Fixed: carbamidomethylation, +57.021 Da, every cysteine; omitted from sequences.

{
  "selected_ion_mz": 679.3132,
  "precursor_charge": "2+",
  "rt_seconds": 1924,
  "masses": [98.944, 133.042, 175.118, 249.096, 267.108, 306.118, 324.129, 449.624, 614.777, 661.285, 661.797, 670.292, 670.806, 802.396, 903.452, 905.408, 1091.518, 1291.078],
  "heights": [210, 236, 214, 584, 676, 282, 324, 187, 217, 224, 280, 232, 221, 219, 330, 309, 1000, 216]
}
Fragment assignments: {"y(1) +R": 175.118, "y(7)": 802.396, "y(8) +T": 903.452, "y(10) +GM": 1091.518, "b(2) +EH": 267.108, "b(3) +G": 324.129, "b(2)-H2O": 249.096, "b(3)-H2O": 306.118, "prec-NH3++": 670.806}
First choice: EHGMTAEEINAR [90%]
Mods: none; Elemental formula: C54H88N18O21S; Calculated mass: 1356.6092 Da; Precursor mass error: +1.9 ppm; Bonds covered: 5 of 11; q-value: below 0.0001; Protein: tRNA uridine(34) hydroxylase (trhO, A0ABN3ZL41); Position in protein: 298-309; Protein's organism: Bacillus atrophaeus; Precursor neutral mass: 1356.612 Da; Order not shown by the fragments: E1-H2, A6-A11

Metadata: The origin of the sample is Bacillus atrophaeus ATCC 9372. Conditions of this sample: strain: ATCC 9372; material: spores; extract: SDS-PAGE single band, trypsin digest. Cleavage enzyme: trypsin. Tandem mass spectra were obtained on Q Exactive HF.